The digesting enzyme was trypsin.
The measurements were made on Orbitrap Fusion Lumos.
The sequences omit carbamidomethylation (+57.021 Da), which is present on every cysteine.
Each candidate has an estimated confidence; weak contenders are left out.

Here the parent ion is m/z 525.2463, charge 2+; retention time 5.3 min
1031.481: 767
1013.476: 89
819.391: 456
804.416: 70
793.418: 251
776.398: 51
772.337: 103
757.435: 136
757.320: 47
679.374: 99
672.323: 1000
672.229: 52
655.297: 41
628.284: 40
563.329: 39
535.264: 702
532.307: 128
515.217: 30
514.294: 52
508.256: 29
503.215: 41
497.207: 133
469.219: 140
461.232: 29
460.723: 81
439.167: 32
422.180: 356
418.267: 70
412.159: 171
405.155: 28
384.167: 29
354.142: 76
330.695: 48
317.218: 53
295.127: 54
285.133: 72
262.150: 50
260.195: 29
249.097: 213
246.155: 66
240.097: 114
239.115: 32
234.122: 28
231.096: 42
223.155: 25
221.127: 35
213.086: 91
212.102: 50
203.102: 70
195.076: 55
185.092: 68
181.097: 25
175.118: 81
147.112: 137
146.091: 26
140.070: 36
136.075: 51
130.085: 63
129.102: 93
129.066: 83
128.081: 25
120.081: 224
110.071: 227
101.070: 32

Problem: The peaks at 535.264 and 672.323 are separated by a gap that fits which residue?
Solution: Delta = 137.059; match: histidine (H) (residue mass 137.059).

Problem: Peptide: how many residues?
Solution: Its length is 8 residues.

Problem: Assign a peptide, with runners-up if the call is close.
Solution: ETFHLCSR (very high, 99%)

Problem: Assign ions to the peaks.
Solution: 175.118 [y1 +R], 262.150 [y2 +S], 422.180 [y3 +C], 535.264 [y4 +L], 672.323 [y5 +H], 819.391 [y6 +F], 460.723 [y7^2 +T], 231.096 [b2 +ET], 405.155 [y3-NH3], 655.297 [y5-NH3], 213.086 [b2-H2O], 203.102 [a2], 285.133 [FH internal], 110.071 [imm. H], 120.081 [imm. F]

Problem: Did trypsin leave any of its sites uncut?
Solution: None.

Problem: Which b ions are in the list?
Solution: b2.